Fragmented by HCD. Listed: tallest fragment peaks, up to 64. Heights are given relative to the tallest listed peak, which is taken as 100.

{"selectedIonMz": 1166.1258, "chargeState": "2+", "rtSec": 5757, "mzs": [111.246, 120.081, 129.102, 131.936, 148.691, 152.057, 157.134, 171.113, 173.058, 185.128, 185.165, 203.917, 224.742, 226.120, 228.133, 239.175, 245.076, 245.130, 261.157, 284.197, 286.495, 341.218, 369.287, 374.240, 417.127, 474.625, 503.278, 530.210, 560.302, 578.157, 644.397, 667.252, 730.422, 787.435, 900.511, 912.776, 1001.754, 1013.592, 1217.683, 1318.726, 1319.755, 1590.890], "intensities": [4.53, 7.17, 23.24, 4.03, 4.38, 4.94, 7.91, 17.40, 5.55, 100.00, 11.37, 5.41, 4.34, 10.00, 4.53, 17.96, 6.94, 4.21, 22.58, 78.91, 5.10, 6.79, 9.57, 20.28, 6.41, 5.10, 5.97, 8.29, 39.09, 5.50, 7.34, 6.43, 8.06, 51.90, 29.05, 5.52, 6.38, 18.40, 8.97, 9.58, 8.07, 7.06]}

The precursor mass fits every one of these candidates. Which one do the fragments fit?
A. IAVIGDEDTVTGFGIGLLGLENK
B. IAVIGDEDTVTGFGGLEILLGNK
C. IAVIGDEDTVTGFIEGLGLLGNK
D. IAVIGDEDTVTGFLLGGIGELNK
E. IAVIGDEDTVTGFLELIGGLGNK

Option D.

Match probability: 99%
What each peak is: y2 261.16, y3 374.24, y4 503.28, y5 560.30, y7 730.42, y8 787.44, y9 900.51, y10 1013.59, y12 1217.68, y13 1318.73, b2 185.13, b3 284.20, y1-H2O 129.10, a2 157.13, AV internal 171.11, LN internal 228.13, DE internal 245.08, AVIG internal 341.22, GDED internal 417.13, imm. F 120.08